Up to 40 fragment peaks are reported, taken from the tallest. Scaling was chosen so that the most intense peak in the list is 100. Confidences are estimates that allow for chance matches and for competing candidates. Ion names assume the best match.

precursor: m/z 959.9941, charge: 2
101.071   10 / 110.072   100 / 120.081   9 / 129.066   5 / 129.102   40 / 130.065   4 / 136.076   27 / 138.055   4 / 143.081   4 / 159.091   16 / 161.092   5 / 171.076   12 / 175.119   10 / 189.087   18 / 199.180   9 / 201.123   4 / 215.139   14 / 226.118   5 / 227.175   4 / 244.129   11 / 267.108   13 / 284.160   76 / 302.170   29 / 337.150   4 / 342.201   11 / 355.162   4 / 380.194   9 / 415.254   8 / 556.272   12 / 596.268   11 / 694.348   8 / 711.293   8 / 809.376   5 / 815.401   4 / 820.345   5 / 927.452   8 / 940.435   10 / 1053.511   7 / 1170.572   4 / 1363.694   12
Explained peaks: 556.272: y5+, 189.087: b2+, 302.170: b3+, 415.254: b4+, 1363.694: b12+, 815.401: b14++, 171.076: b2-H2O+, 284.160: b3-H2O+, 161.092: a2+, 199.180: int(LI-CO), 201.123: int(LS), 215.139: int(TL), 227.175: int(LI), 244.129: int(DK), 267.108: int(HE), 342.201: int(LID), 380.194: int(LHE), 110.072: Imm-H, 136.076: Imm-Y
Rank 1: STLIDKYDLSNLHEIAS
Match confidence: moderate
Also possible: none
Neutral mass: 1917.974 Da

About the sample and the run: The peptides result from digestion with trypsin. Note that the data were acquired on Q Exactive with HCD fragmentation.